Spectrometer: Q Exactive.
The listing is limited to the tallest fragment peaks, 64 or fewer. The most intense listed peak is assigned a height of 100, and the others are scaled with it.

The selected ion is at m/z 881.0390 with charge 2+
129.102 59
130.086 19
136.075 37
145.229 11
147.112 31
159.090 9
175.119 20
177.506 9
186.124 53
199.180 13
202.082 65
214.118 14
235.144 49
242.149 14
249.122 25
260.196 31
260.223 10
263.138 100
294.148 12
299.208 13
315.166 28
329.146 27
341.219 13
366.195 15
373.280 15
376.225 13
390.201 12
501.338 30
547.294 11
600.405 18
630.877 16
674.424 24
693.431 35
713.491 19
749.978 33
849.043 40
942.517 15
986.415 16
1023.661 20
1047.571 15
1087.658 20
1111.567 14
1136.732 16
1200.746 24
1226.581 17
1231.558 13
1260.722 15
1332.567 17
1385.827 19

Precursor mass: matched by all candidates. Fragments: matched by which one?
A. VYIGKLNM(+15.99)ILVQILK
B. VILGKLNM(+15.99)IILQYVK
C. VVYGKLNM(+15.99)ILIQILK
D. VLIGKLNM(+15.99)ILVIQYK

A, namely VYIGKLNM(+15.99)ILVQILK. The counts of b and y ions that match are 16 for A, 1 for B, 6 for C and 1 for D.

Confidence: 0.99
Fragment ions:
  147.112 y1
  260.196 y2
  373.280 y3
  501.338 y4
  600.405 y5
  713.491 y6
  1087.658 y9
  1200.746 y10
  1385.827 y12
  693.431 y12++
  749.978 y13++
  263.138 b2
  376.225 b3
  674.424 b6
  1260.722 b11
  630.877 b11++
  129.102 y1-H2O
  130.086 y1-NH3
  1023.661 y9-CH4SO
  1136.732 y10-CH4SO
  235.144 a2
  849.043 parent-CH4SO++
  186.124 internal GK
  242.149 internal QI
  299.208 internal IGK
  341.219 internal LVQ
  136.075 immonium Y